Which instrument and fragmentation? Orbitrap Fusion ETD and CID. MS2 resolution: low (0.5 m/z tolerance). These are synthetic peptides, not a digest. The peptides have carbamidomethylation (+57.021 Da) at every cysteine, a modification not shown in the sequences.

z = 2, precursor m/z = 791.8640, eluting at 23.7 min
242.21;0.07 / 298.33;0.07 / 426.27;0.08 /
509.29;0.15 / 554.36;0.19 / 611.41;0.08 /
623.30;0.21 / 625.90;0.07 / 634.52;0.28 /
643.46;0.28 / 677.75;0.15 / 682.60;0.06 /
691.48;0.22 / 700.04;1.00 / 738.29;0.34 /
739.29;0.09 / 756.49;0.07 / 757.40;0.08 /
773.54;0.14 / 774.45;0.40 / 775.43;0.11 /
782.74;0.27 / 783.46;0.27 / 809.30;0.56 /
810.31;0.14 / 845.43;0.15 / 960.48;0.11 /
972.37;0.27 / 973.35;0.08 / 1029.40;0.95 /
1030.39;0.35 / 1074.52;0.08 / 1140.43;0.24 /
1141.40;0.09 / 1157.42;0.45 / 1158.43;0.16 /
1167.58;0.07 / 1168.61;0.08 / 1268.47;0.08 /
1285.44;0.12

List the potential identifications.
AILQQGYADNSCDK (confidence 99%)

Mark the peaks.
* 298.33 = b3
* 426.27 = b4
* 509.29 = y4
* 554.36 = b5
* 611.41 = b6
* 623.30 = y5
* 643.46 = y11++
* 700.04 = y12++
* 738.29 = y6
* 739.29 = y6 M+1
* 757.40 = b7-NH3
* 774.45 = b7
* 775.43 = b7 M+1
* 782.74 = prec-H2O++
* 809.30 = y7
* 810.31 = y7 M+1
* 845.43 = b8
* 960.48 = b9
* 972.37 = y8
* 973.35 = y8 M+1
* 1029.40 = y9
* 1030.39 = y9 M+1
* 1074.52 = b10
* 1140.43 = y10-NH3
* 1141.40 = y10-NH3 M+1
* 1157.42 = y10
* 1158.43 = y10 M+1
* 1268.47 = y11-NH3
* 1285.44 = y11

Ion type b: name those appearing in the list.
b3, b4, b5, b6, b7, b8, b9 and b10.